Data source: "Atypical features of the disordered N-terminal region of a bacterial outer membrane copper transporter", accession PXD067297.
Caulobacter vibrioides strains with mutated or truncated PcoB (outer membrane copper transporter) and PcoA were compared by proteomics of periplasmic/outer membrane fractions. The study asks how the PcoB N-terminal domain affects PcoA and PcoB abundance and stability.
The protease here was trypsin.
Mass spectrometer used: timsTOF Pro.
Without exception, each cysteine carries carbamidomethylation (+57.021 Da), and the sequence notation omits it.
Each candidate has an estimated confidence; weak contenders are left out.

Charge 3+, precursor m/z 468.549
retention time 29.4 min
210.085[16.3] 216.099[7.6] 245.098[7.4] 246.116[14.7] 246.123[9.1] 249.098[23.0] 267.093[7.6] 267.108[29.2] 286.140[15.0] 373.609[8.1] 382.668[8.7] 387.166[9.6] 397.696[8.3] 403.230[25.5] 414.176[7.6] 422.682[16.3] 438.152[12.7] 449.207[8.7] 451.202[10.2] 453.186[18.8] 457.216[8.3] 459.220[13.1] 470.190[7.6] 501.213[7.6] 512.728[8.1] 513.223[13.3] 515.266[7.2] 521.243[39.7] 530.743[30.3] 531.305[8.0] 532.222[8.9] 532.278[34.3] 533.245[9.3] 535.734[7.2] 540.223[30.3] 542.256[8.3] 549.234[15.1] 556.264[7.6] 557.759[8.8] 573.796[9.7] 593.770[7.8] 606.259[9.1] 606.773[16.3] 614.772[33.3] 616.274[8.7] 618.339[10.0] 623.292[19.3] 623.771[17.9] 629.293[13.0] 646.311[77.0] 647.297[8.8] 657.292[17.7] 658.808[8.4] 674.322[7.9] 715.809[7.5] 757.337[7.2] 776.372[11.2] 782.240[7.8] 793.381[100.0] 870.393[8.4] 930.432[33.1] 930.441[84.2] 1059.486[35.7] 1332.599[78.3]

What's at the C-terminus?
Arginine (R)

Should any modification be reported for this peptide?
No modification to report.

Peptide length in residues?
11 residues.

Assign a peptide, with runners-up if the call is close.
ASWEHFNELDR 99%

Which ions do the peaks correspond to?
403.230 y_3 +LDR, 532.278 y_4 +E, 646.311 y_5 +N, 793.381 y_6 +F, 930.441 y_7 +H, 1059.486 y_8 +E, 623.292 y_9^2 +W, 1332.599 y_10 +S, 501.213 b_8^2, 557.759 b_9^2 +L, 629.293 y_5-NH3, 776.372 y_6-NH3, 457.216 y_7-NH3^2, 521.243 y_8-H2O^2, 614.772 y_9-NH3^2, 549.234 b_9-NH3^2, 606.259 b_10-H2O^2, 249.098 int. EH-H2O, 267.108 int. EH, 414.176 int. EHF, 453.186 int. WEH, 540.223 int. SWEH